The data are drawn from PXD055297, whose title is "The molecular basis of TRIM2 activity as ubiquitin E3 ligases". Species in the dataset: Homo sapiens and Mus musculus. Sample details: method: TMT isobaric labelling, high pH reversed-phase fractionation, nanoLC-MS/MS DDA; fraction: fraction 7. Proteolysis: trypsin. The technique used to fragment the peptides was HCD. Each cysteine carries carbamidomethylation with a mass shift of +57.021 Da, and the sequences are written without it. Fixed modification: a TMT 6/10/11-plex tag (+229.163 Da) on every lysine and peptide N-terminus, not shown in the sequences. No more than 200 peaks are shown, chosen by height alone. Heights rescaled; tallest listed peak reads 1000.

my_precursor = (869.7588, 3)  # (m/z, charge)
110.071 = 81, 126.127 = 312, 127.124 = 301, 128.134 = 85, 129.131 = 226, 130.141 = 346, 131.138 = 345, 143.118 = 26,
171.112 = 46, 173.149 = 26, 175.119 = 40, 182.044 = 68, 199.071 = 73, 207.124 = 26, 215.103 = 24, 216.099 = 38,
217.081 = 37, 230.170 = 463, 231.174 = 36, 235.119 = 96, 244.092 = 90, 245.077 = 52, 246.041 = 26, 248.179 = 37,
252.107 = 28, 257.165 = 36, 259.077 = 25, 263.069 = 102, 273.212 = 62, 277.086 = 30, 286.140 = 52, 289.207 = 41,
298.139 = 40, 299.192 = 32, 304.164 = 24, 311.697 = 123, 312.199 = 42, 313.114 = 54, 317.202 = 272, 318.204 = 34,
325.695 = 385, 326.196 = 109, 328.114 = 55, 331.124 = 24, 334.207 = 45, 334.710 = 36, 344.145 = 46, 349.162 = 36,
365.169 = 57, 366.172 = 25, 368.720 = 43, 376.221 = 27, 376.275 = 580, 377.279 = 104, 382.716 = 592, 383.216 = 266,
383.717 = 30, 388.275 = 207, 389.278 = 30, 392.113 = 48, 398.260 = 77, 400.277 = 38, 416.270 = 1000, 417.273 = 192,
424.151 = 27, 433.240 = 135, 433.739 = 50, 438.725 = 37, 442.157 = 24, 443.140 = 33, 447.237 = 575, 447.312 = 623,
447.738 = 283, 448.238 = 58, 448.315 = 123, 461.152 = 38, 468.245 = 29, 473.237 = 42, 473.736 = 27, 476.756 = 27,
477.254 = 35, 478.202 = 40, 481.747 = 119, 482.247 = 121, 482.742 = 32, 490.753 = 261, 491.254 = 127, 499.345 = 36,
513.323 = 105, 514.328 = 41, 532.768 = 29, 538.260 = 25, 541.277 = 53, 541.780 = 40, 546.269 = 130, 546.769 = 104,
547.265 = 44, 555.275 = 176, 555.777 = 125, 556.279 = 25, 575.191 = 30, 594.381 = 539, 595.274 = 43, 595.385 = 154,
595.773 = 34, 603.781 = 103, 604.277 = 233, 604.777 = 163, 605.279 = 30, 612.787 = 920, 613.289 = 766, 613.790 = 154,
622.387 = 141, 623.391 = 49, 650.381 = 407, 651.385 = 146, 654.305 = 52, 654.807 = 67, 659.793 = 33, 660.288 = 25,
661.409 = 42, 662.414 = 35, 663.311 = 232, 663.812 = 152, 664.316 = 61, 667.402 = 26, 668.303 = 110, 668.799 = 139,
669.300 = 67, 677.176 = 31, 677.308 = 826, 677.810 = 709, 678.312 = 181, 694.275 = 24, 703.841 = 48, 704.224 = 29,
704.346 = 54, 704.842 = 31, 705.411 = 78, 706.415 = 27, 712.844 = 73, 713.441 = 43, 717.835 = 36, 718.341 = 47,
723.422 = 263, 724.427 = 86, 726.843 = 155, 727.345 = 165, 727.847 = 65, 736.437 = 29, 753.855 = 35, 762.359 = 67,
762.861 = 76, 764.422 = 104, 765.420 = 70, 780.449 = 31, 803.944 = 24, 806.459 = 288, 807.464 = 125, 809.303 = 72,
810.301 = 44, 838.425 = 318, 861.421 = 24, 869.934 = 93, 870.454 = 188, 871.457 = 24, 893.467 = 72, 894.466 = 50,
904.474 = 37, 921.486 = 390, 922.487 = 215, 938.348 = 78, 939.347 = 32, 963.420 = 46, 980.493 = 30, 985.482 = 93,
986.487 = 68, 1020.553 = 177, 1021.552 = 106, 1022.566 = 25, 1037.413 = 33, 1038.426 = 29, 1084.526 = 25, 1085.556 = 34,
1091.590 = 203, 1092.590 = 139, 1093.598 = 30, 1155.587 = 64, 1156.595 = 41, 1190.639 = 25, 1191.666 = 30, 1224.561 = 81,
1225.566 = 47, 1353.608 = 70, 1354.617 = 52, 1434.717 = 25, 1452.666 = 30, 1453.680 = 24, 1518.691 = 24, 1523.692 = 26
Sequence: SVPHNESEDEVAVDM[Oxidation]EFAK
Estimated probability: 99%
Modified residues: oxidation on M15
Calculated monoisotopic mass: 2606.2576 Da
Precursor mass error: -1.2 ppm
Bond coverage: 17 of 18
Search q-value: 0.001
Cleavage: one end was not made by the enzyme
Peak assignments:
immonium H: 110.07
reporter: 126.13
reporter: 127.12
reporter: 128.13
reporter: 129.13
reporter: 130.14
reporter: 131.14
VA-CO internal: 143.12
VA internal: 171.11
ES-H2O internal: 199.07
PH-CO internal: 207.12
VD internal: 215.10
NE-CO internal: 216.10
ES internal: 217.08
whole tag: 230.17
whole tag+i: 231.17
PH internal: 235.12
NE internal: 244.09
ED internal: 245.08
HN internal: 252.11
M[Oxidation]E-H2O internal: 259.08
DM[Oxidation] internal: 263.07
M[Oxidation]E internal: 277.09
AVD internal: 286.14
a1: 289.21
NES-H2O internal: 313.11
b1: 317.20
b1+i: 318.20
b4^2: 325.70
b4^2+i: 326.20
NES internal: 331.12
DEV internal: 344.15
PHN internal: 349.16
y1: 376.28
y1+i: 377.28
b5^2: 382.72
b5^2+i: 383.22
b5^2+2i: 383.72
a2: 388.28
a2+i: 389.28
DM[Oxidation]E internal: 392.11
b2-H2O: 398.26
b2: 416.27
b2+i: 417.27
M[Oxidation]EF internal: 424.15
b6-NH3^2: 438.73
b6^2: 447.24
y2: 447.31
b6^2+i: 447.74
b6^2+2i: 448.24
y2+i: 448.32
ESED internal: 461.15
PHNE internal: 478.20
b7-H2O^2: 481.75
b7-H2O^2+i: 482.25
b7^2: 490.75
b7^2+i: 491.25
b3: 513.32
b3+i: 514.33
b8-H2O^2: 546.27
b8-H2O^2+i: 546.77
b8^2: 555.28
b8^2+i: 555.78
b8^2+2i: 556.28
y3: 594.38
y3+i: 595.39
b9-H2O^2: 603.78
b9-NH3^2: 604.28
b9-NH3^2+i: 604.78
b9-NH3^2+2i: 605.28
b9^2: 612.79
b9^2+i: 613.29
b9^2+2i: 613.79
a4: 622.39
a4+i: 623.39
b4: 650.38
b4+i: 651.39
b10-H2O^2: 668.30
b10-NH3^2: 668.80
b10-NH3^2+i: 669.30
b10^2: 677.31
b10^2+i: 677.81
b10^2+2i: 678.31
PHNESE internal: 694.28
y4-H2O: 705.41
y4-H2O+i: 706.42
b11-H2O^2: 717.84
b11-H2O^2+i: 718.34
y4: 723.42
y4+i: 724.43
b11^2: 726.84
b11^2+i: 727.35
b11^2+2i: 727.85
b12-NH3^2: 753.86
b12^2: 762.36
b12^2+i: 762.86
b5: 764.42
b5+i: 765.42
y5-CH4SO: 806.46
y5-CH4SO+i: 807.46
b6: 893.47
b6+i: 894.47
y6-CH4SO: 921.49
y6-CH4SO+i: 922.49
b7: 980.49
y6: 985.48
y6+i: 986.49
y7-CH4SO: 1020.55
y7-CH4SO+i: 1021.55
y8-CH4SO: 1091.59
y8-CH4SO+i: 1092.59
y8-CH4SO+2i: 1093.60
y8: 1155.59
y8+i: 1156.60
b9: 1224.56
b9+i: 1225.57
b10: 1353.61
b10+i: 1354.62
b11: 1452.67
b11+i: 1453.68